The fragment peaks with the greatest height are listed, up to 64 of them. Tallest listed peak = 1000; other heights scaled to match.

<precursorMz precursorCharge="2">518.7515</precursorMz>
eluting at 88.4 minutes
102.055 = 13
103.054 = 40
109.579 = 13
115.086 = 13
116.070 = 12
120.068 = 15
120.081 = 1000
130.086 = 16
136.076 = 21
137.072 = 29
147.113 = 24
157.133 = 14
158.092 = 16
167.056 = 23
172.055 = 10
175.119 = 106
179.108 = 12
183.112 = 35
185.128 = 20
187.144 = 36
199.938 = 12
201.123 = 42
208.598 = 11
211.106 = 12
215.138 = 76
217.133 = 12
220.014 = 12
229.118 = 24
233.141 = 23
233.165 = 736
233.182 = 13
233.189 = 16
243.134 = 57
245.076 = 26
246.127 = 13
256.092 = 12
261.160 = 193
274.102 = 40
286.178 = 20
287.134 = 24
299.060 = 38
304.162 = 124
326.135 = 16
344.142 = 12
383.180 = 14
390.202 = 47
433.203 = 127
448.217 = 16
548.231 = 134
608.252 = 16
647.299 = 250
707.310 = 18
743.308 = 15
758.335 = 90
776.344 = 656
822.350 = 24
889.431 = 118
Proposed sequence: FLEVDEER (almost certain)
Error: +1.1 ppm
Explained intensity: 86%
Bonds covered: 7 of 7
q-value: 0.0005
What each peak is: 102.06 -> immonium E; 120.08 -> immonium F; 158.09 -> y_1-NH3; 175.12 -> y_1; 201.12 -> internal EV-CO; 211.11 -> internal EV-H2O; 215.14 -> internal LE-CO; 229.12 -> internal EV; 233.17 -> a_2; 243.13 -> internal LE; 245.08 -> internal DE; 261.16 -> b_2; 287.13 -> y_2-NH3; 304.16 -> y_2; 326.14 -> internal EVD-H2O; 344.14 -> internal EVD; 390.20 -> b_3; 433.20 -> y_3; 548.23 -> y_4; 647.30 -> y_5; 758.34 -> y_6-H2O; 776.34 -> y_6; 889.43 -> y_7

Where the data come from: The sample analysed here came from Physcomitrium patens. Experimental condition: material: protonema; treatment: high light; time: 1 h; mixed genotypes: wild type background (plastid roGFP2 sensor line) and gr1 knockout. Digestion protease: trypsin. MS instrument: Q Exactive | fragmentation: HCD.